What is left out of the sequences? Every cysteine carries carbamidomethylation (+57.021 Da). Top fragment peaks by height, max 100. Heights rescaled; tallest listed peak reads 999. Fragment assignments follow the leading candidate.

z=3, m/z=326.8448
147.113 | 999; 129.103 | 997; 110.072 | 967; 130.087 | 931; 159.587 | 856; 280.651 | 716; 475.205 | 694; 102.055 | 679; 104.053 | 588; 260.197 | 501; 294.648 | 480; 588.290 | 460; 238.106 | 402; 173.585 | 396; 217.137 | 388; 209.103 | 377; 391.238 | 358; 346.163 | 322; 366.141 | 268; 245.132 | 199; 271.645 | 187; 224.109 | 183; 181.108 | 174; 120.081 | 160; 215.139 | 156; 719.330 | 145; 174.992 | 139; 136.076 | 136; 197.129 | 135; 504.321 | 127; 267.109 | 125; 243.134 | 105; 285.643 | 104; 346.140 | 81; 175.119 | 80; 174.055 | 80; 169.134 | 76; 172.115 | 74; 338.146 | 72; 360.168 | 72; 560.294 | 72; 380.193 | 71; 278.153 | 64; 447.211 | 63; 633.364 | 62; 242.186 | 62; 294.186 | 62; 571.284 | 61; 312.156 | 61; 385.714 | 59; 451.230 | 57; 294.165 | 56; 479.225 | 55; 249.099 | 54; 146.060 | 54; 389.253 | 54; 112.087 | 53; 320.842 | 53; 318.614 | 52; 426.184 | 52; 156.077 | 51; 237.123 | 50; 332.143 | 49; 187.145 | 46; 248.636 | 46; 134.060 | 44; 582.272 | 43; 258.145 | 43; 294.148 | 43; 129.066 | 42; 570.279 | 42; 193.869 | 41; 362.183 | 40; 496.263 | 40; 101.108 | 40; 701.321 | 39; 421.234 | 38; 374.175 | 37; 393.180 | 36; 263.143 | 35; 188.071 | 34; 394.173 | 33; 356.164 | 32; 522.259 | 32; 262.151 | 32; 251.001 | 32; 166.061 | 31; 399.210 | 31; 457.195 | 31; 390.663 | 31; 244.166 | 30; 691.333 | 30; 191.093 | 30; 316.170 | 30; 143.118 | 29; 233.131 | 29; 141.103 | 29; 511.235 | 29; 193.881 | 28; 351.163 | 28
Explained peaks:
m/z 147.113: y1 +K
m/z 260.197: y2 +L
m/z 391.238: y3 +M
m/z 504.321: y4 +I
m/z 633.364: y5 +E
m/z 385.714: y6^2 +H
m/z 421.234: y7^2 +A
m/z 209.103: b2 +HA
m/z 346.163: b3 +H
m/z 173.585: b3^2
m/z 475.205: b4 +E
m/z 238.106: b4^2
m/z 588.290: b5 +I
m/z 294.648: b5^2
m/z 719.330: b6 +M
m/z 360.168: b6^2
m/z 129.103: y1-H2O
m/z 130.087: y1-NH3
m/z 242.186: y2-H2O
m/z 191.093: b2-H2O
m/z 457.195: b4-H2O
m/z 570.279: b5-H2O
m/z 285.643: b5-H2O^2
m/z 701.321: b6-H2O
m/z 351.163: b6-H2O^2
m/z 181.108: a2
m/z 447.211: a4
m/z 560.294: a5
m/z 691.333: a6
m/z 320.842: parent-H2O^3
m/z 215.139: int EI-CO
m/z 217.137: int IM-CO
m/z 243.134: int EI
m/z 245.132: int IM
m/z 249.099: int HE-H2O
m/z 267.109: int HE
m/z 338.146: int AHE
m/z 356.164: int EIM-H2O
m/z 362.183: int HEI-H2O
m/z 374.175: int EIM
m/z 380.193: int HEI
m/z 451.230: int AHEI
m/z 511.235: int HEIM
m/z 101.108: imm K
m/z 102.055: imm E
m/z 104.053: imm M
m/z 110.072: imm H
First choice: HAHEIMLK
Estimated confidence: strong, 90%
Close rivals: HAHELMLK (very weak, 5%)
Mods: none | Monoisotopic mass: 977.5117 Da | Intensity explained: 71% | Bond coverage: 7 of 7 | Neutral mass: 977.513 Da

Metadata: The origin of the sample is Homo sapiens. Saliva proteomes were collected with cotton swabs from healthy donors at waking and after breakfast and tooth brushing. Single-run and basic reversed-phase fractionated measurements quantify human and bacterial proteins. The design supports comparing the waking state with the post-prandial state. Recorded for this sample: material: saliva; clinical group: healthy; fraction: 8. Proteins were cut into peptides with trypsin. Peptide fragmentation: HCD.